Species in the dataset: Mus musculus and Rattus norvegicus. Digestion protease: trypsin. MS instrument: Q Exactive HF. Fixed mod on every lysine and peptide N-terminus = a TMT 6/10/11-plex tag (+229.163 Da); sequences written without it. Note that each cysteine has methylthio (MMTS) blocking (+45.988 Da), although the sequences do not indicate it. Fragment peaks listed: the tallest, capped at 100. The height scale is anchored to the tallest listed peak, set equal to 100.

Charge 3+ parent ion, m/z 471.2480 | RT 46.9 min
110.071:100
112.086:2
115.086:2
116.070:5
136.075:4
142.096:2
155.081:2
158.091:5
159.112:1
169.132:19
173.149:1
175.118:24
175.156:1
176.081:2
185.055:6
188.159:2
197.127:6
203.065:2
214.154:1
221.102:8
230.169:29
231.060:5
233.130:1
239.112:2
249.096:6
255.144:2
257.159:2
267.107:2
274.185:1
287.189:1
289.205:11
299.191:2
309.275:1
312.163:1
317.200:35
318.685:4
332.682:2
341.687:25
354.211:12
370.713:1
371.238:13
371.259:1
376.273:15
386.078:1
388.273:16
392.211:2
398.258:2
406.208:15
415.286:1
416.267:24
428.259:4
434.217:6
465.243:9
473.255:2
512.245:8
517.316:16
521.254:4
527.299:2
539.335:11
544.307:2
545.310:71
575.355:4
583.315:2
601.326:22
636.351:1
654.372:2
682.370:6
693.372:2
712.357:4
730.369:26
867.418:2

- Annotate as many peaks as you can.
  {"H immonium": 110.071, "R-NH3 immonium": 112.086, "y1-NH3": 158.091, "int(PV-CO)": 169.132, "y1": 175.118, "int(PV)": 197.127, "whole tag": 230.169, "int(EH-CO)": 239.112, "int(EH-H2O)": 249.096, "y2-NH3": 257.159, "int(EH)": 267.107, "y2": 274.185, "a1": 289.205, "b1": 317.200, "b4-H2O++": 332.682, "b4++": 341.687, "y3-NH3": 354.211, "y3": 371.238, "a2": 388.273, "b2-H2O": 398.258, "b5++": 406.208, "b2": 416.267, "y7++": 434.217, "precursor-H2O+++": 465.243, "b7-H2O++": 512.245, "a3": 517.316, "b7++": 521.254, "b3-H2O": 527.299, "b3": 545.310, "y5-H2O": 583.315, "y5": 601.326, "a4": 654.372, "b4": 682.370, "y6-H2O": 712.357, "y6": 730.369, "y7": 867.418}

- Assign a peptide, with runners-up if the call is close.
  1) SVEHEETPVR, secure, 99%

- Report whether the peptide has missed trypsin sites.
  Zero missed sites.

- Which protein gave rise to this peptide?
  Discoidin, CUB and LCCL domain-containing protein 2 (Dcbld2, Q91ZV2, Rattus norvegicus), residues 582 to 591; the same sequence is also encoded elsewhere (other genes: 1).

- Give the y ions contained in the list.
  y1, y2, y3, y5, y6 and y7.